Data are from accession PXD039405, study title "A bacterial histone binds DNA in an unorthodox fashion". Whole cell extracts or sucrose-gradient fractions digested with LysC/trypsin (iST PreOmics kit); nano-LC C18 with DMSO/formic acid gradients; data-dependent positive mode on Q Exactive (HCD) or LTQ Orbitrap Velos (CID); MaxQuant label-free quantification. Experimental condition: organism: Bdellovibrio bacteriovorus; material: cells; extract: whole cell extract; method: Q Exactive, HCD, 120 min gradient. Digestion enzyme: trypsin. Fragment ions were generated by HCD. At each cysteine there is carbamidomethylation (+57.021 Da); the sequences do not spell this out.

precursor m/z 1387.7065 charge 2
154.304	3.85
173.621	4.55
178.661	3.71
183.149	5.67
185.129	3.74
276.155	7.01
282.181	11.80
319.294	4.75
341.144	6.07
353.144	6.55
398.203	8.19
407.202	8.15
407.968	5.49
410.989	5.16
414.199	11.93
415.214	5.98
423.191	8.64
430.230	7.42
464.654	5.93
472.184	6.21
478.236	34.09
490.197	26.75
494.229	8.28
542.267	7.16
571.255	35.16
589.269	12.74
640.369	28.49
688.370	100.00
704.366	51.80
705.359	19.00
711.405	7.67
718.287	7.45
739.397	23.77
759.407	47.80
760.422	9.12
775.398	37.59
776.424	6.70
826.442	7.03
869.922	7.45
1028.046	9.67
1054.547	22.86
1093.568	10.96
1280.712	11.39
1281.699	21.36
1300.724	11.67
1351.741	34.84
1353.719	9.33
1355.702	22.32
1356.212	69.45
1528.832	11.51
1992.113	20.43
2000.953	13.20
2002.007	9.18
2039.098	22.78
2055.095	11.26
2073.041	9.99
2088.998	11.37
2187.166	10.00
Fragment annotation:
- 688.370: y6
- 1356.212: parent-CH4SO++ isotope
- 759.407: y7
- 571.255: b6-H2O
- 478.236: y4
- 490.197: b5
- 2039.098: y19
- 1355.702: parent-CH4SO++
- 589.269: b6
- 282.181: internal IAP
- 1300.724: y12
- 1528.832: y14
- 1093.568: y20++
- 398.203: internal PGDK
- 407.202: y3
- 718.287: b7-H2O
- 542.267: internal PIAME
- 276.155: y2
- 472.184: b5-H2O
- 341.144: b4-H2O
Possible identities:
* AGTEMVM(ox)PGDKIEVSVELIAPIAMEK (90%)
Modifications: oxidation on M7 | Formula: C120H204N28O40S3 | Error: +1.2 ppm | Share of listed intensity explained: 49% | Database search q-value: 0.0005 | Organism: Bdellovibrio bacteriovorus | Neutral mass: 2773.398 Da | Order taken from the database: A1-M5, P8-I12, E13-V14, S15-I19, P21-I22, E25-K26